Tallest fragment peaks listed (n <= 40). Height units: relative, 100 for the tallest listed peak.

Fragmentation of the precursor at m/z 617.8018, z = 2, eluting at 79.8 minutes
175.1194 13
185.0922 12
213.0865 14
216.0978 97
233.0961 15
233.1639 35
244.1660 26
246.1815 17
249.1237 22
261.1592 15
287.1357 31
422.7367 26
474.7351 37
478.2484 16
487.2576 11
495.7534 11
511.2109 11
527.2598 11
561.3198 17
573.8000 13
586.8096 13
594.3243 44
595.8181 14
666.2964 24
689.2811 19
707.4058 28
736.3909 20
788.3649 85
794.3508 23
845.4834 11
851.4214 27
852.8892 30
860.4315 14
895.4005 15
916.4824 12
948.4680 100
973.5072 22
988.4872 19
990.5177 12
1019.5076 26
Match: TNAPDFAEEIK - likely, 80%
Ion assignments:
175.1194 13 none
185.0922 12 none
213.0865 14 none
216.0978 97 b2
233.0961 15 none
233.1639 35 none
244.1660 26 none
246.1815 17 none
249.1237 22 none
261.1592 15 none
287.1357 31 b3
422.7367 26 none
474.7351 37 y8++
478.2484 16 none
487.2576 11 none
495.7534 11 none
511.2109 11 none
527.2598 11 none
561.3198 17 none
573.8000 13 none
586.8096 13 none
594.3243 44 none
595.8181 14 none
666.2964 24 none
689.2811 19 int. PDFAEE
707.4058 28 none
736.3909 20 y6
788.3649 85 none
794.3508 23 none
845.4834 11 none
851.4214 27 y7
852.8892 30 none
860.4315 14 none
895.4005 15 none
916.4824 12 none
948.4680 100 y8
973.5072 22 none
988.4872 19 none
990.5177 12 none
1019.5076 26 y9

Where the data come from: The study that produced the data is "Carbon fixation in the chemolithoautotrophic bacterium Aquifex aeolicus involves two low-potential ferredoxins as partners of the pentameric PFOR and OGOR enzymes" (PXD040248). Organism: Aquifex aeolicus. Proteolysis was carried out with trypsin. Recorded with HCD fragmentation (instrument: Q Exactive).